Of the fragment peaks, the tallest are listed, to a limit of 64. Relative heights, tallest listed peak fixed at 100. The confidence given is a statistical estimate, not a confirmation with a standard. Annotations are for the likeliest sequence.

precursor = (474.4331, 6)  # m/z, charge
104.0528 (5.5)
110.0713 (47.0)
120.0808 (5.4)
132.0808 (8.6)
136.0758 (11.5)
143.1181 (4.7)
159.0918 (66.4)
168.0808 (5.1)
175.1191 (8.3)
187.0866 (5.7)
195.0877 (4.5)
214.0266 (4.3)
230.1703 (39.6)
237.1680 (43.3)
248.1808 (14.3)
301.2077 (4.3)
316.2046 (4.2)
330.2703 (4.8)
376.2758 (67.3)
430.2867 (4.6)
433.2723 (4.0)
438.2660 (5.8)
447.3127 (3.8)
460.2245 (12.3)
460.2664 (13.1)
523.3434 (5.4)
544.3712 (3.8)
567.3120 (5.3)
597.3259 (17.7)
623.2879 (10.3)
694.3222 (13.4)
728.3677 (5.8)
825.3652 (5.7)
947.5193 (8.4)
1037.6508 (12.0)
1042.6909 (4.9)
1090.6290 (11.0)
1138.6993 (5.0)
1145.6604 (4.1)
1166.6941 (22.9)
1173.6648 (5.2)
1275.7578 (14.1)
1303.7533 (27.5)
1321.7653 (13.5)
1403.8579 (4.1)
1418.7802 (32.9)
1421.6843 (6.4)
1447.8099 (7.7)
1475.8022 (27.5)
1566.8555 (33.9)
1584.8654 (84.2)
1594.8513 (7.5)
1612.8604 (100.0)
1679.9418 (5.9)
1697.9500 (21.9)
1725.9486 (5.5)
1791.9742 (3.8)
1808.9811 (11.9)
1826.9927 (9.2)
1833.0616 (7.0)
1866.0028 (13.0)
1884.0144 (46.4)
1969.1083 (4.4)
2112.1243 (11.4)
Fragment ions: 376.2758 y1; 237.1680 y2(2+); 544.3712 y3; 301.2077 b1; 438.2660 b2; 567.3120 b3; 1037.6508 b5; 1166.6941 b6; 1303.7533 b7; 1418.7802 b8; 1475.8022 b9; 1612.8604 b10; 1725.9486 b11; 1826.9927 b12; 1884.0144 b13; 2112.1243 b15; 1594.8513 b10-H2O; 1808.9811 b12-H2O; 1866.0028 b13-H2O; 1138.6993 a6; 1275.7578 a7; 1447.8099 a9; 1584.8654 a10; 1697.9500 a11; 195.0877 GH internal; 110.0713 imm(H); 159.0918 imm(W); 230.1703 tag ion
Peptide: [TMT6plex]-AHELK[TMT6plex]EHN[Deamidated]GHITGIDWAPK[TMT6plex] (very high)
PTMs: a TMT 6/10/11-plex tag on the N-terminus, a TMT 6/10/11-plex tag on K5, deamidation on N8 and a TMT 6/10/11-plex tag on K19; Elemental formula: C120[13C]12H204N31[15N]3O35; Precursor error: +0.3 ppm; Matched intensity: 72%; Cleavages seen: 16 of 18; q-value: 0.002; From protein: Actin-related protein 2/3 complex subunit 1A (ARPC1A, Q92747); Location: 45-63; Protein's organism: Homo sapiens; Observed mass: 2840.555 Da

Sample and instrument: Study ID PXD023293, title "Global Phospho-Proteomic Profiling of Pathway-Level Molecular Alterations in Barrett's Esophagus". Organism: Homo sapiens. Conditions of this sample: material: esophageal biopsy; multiplexed: Barrett's esophagus, paired adjacent normal and non-Barrett's control biopsies. Digestion: trypsin. Data acquired on Q Exactive HF-X. Note that fragments of known charge are reported as if singly charged.